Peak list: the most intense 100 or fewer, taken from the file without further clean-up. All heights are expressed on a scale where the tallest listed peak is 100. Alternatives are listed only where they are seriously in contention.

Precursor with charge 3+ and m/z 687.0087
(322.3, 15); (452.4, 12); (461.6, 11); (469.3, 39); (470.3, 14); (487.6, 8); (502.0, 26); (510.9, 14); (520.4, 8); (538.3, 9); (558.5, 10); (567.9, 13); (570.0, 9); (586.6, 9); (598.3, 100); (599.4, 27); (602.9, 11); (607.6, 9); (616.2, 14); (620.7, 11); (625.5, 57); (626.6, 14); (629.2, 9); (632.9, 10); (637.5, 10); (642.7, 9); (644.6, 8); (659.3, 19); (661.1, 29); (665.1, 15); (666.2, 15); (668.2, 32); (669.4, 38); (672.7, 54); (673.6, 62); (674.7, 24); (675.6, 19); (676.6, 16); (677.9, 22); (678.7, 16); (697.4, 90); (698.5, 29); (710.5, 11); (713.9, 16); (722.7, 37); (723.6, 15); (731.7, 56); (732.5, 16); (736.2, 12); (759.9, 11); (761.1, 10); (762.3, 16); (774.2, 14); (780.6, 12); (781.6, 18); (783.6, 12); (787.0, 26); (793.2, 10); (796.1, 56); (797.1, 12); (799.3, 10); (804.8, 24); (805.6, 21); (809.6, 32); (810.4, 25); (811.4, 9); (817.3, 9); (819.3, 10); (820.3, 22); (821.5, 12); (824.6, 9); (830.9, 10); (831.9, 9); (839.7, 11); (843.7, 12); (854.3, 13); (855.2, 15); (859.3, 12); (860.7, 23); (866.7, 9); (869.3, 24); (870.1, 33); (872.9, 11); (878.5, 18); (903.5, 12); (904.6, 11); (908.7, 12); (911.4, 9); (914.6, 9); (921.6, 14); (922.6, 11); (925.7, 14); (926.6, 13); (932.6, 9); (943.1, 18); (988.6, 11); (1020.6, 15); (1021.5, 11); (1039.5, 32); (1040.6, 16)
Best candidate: KGEQTFETVNDLVEFFR (high)
Mods: none; Chemical formula: C93H139N23O30; Error: -0.8 ppm; Matched intensity: 34%; Cleavages seen: 10 of 16; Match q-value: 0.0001; Measured neutral mass: 2058.004 Da; Order not shown by the fragments: K1-E7
Assignments:
322.3: y2
469.3: y3
470.3: y3 isotope
510.9: b9++
520.4: y8++
567.9: b10++
570.0: y9++
598.3: y4
599.4: y4 isotope
625.5: b11++
697.4: y5
698.5: y5 isotope
731.7: b13++
796.1: b14++
820.3: b7
821.5: b7 isotope
943.1: b16++
1020.6: b9
1021.5: b9 isotope
1039.5: y8
1040.6: y8 isotope

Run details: Origin (species): Magallana gigas. Experimental condition: material: gill mitochondria; extract: phosphoprotein-enriched mitochondrial proteins. Proteins were subjected to digestion with trypsin. Fragment tolerance: 0.5 m/z.